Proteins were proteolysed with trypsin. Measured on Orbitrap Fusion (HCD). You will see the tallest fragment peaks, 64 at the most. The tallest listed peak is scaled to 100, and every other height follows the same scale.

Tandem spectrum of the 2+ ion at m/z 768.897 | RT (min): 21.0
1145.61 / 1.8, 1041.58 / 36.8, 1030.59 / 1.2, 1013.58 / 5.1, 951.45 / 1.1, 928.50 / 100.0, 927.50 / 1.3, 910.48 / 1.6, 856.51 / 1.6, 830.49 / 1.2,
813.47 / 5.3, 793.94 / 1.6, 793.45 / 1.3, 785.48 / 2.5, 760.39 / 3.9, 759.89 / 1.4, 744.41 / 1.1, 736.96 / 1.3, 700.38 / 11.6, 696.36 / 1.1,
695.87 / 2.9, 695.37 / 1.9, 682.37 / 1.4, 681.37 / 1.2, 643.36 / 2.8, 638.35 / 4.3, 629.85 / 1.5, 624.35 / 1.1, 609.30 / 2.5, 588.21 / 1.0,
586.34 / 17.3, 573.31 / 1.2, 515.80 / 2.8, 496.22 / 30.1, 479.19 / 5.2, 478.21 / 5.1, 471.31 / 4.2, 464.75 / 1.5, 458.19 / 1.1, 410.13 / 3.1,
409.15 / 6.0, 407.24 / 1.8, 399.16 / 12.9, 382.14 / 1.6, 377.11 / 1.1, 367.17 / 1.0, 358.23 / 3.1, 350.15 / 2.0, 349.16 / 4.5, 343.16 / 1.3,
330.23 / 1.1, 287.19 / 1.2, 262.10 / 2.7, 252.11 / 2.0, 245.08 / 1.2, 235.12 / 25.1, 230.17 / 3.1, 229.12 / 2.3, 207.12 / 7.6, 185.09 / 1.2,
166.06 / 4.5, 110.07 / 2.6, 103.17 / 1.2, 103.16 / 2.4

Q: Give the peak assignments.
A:
262.10 → y2
399.16 → y3
496.22 → y4
609.30 → y5
951.45 → y9
287.19 → b1
358.23 → b2
471.31 → b3
586.34 → b4
643.36 → b5
700.38 → b6
813.47 → b7
928.50 → b8
1041.58 → b9
638.35 → b11^2
695.37 → b12^2
245.08 → y2-17
382.14 → y3-17
478.21 → y4-18
479.19 → y4-17
682.37 → b6-18
910.48 → b8-18
330.23 → a2
785.48 → a7
1013.58 → a9
759.89 → precursor-18^2
760.39 → precursor-17^2
207.12 → int PH-28
229.12 → int LD
235.12 → int PH
252.11 → int HN
343.16 → int LDGG
349.16 → int PHN
110.07 → H immonium
230.17 → tag ion
695.87 → b12^2 isotope

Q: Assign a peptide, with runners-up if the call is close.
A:
#1 (+229.16)-GALDGGLDIPHNE 0.99

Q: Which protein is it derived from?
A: Large ribosomal subunit protein uL18 C-terminal eukaryotes domain-containing protein (CHLRE_14g621450v5, A8HP55), residues 165 to 177.

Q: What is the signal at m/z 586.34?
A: m/z 586.34 is due to b4, that is, the first 4 residues (GALD), charge 1+.

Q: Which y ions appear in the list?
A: y2, y3, y4, y5 and y9.

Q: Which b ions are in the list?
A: b1, b2, b3, b4, b5, b6, b7, b8, b9, b11 and b12.